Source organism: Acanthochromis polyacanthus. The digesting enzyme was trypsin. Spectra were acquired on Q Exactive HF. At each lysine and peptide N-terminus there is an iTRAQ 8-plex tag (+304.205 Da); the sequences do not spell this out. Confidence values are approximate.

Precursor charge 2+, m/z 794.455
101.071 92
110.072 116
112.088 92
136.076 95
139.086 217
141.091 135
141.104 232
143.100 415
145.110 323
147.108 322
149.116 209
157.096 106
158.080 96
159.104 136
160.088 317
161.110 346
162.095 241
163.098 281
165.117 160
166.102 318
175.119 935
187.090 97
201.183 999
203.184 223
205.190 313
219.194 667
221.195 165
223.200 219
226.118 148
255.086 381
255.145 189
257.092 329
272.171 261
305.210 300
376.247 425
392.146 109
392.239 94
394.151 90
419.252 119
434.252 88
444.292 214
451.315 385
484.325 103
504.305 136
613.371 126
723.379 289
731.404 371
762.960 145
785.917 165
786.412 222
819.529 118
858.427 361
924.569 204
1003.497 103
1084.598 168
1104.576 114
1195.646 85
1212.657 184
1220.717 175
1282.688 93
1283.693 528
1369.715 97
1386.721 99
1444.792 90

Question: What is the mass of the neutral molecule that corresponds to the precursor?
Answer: Using (m/z − 1.00728) × 2, the mass is 1586.895 Da.

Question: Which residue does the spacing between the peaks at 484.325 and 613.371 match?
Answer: A difference of 129.046 is observed; it matches glutamate (E), residue mass 129.043.

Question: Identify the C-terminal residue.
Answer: Residue: arginine (R).

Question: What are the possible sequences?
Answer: AQGSVVEEVIPR (prob. 99%)

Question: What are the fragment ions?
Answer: 175.119 is y1, 376.247 is b1, 305.210 is tag ion, 272.171 is y2, 255.145 is y2-NH3, 1212.657 is y11, 1084.598 is y10, 504.305 is b2, 613.371 is y5, 1104.576 is b8, 484.325 is y4, 101.071 is Q immonium, 112.088 is R-NH3 immonium, 1195.646 is y11-NH3